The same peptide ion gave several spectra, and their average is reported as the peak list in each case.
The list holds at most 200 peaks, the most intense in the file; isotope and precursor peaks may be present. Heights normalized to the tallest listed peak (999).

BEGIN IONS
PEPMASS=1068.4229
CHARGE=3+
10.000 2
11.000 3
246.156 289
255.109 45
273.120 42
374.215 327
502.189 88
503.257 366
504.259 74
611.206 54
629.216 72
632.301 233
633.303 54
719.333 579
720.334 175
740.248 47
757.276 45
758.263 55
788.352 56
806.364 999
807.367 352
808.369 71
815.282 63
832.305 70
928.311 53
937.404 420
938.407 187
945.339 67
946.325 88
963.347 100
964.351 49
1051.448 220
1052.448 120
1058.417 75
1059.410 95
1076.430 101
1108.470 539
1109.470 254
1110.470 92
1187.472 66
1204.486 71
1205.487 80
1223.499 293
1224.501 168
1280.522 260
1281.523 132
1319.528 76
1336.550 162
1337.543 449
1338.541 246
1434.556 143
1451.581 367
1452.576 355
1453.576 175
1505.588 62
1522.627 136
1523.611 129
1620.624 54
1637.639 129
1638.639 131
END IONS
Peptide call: NASNDGSEGMLGAGTGM(ox)DANGGN(deam)GNMSSEEQAR
Posterior probability: 0.98
Backbone bonds with an ion: 21 of 32
From protein: Peptidoglycan-associated lipoprotein (pal, P0A912)
Protein's organism: Escherichia coli
Interpreted peaks: y2 = 246.156; y3 = 374.215; y4 = 503.257; y5 = 632.301; y6 = 719.333; y7 = 806.364; y8 = 937.404; y9 = 1051.448; y10 = 1108.470; y11 = 1223.499; y12 = 1280.522; y13 = 1337.543; y14 = 1451.581; y15 = 1522.627; y16 = 1637.639; b3 = 273.120; b5 = 502.189; b9 = 832.305; b10 = 963.347; b11 = 1076.430; b13 = 1204.486; y7-H2O = 788.352; y11-H2O = 1205.487; y13-H2O = 1319.528; y14-NH3 = 1434.556; y15-NH3 = 1505.588; y16-NH3 = 1620.624; b3-H2O = 255.109; b7-NH3 = 629.216; b8-H2O = 757.276; b8-NH3 = 758.263; b9-NH3 = 815.282; b10-H2O = 945.339; b10-NH3 = 946.325; b11-H2O = 1058.417; b11-NH3 = 1059.410; b13-NH3 = 1187.472; y4 M+1 = 504.259; y5 M+1 = 633.303; y6 M+1 = 720.334; y7 M+1 = 807.367; y7 M+2 = 808.369; y8 M+1 = 938.407; b10 M+1 = 964.351; y9 M+1 = 1052.448; y10 M+1 = 1109.470; y10 M+2 = 1110.470; y11 M+1 = 1224.501; y12 M+1 = 1281.523; y13 M+1 = 1338.541; y14 M+1 = 1452.576; y14 M+2 = 1453.576; y15 M+1 = 1523.611; y16 M+1 = 1638.639

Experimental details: Species: Escherichia coli. Fragmentation | HCD.